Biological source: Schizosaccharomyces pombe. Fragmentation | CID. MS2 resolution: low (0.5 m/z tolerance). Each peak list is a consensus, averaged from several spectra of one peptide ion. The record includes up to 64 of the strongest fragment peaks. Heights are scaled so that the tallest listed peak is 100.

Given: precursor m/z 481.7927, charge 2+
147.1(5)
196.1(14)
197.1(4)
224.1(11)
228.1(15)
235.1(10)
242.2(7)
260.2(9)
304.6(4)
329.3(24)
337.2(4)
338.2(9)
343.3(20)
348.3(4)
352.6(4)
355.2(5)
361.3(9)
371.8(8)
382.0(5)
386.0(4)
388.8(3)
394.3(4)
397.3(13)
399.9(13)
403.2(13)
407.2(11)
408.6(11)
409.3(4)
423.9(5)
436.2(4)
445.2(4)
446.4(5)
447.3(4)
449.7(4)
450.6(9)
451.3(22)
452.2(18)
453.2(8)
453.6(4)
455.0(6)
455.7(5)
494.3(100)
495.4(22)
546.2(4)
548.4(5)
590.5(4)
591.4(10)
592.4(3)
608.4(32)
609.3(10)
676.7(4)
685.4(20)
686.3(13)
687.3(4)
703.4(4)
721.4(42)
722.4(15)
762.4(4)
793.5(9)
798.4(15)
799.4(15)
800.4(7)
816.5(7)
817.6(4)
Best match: QLLNPHLK
Confidence: 99%
Order taken from the database: Q1-L2
Labelled peaks: y1 = 147.1, y2 = 260.2, y3 = 397.3, y4 = 494.3, y5 = 608.4, y6 = 721.4, y6++ = 361.3, b3 = 355.2, b6 = 703.4, b7 = 816.5, y5-NH3 = 591.4, b2-H2O = 224.1, b3-H2O = 337.2, b3-NH3 = 338.2, b4-H2O = 451.3, b5-H2O = 548.4, b6-H2O = 685.4, b7-H2O = 798.4, y4 13C = 495.4, y5-NH3 13C = 592.4, y5 13C = 609.3, y6 13C = 722.4